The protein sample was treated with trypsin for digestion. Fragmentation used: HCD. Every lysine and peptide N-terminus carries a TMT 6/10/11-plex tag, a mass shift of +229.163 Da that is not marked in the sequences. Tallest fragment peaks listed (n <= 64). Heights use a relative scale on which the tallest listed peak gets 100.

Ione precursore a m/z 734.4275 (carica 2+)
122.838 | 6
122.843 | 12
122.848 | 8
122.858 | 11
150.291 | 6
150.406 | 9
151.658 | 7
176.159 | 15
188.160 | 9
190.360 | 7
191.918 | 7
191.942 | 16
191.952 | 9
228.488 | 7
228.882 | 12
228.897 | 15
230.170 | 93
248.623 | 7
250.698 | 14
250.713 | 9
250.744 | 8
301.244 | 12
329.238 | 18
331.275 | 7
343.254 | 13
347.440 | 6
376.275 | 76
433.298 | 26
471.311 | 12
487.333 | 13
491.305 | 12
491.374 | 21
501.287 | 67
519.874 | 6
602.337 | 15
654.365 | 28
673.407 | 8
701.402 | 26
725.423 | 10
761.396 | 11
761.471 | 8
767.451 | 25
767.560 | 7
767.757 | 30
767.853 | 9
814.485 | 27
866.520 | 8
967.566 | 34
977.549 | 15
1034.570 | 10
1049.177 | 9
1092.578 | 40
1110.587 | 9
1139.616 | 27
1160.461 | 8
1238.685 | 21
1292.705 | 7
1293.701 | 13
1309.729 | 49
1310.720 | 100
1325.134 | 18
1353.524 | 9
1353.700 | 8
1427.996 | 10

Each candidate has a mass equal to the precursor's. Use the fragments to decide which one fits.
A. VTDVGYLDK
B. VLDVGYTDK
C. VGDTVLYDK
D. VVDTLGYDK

C
Number of matched b and y ions: 8 for A, 6 for B, 14 for C and 8 for D.

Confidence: 99%
Marked peaks:
230.170: intact tag
376.275: y1
501.287: b3
1092.578: b8
967.566: y6
654.365: y3
814.485: b6
1139.616: y8
701.402: b5
767.451: y4
329.238: b1
602.337: b4
977.549: b7
301.244: a1
491.305: y2
725.423: parent-H2O^2+
673.407: a5
866.520: y5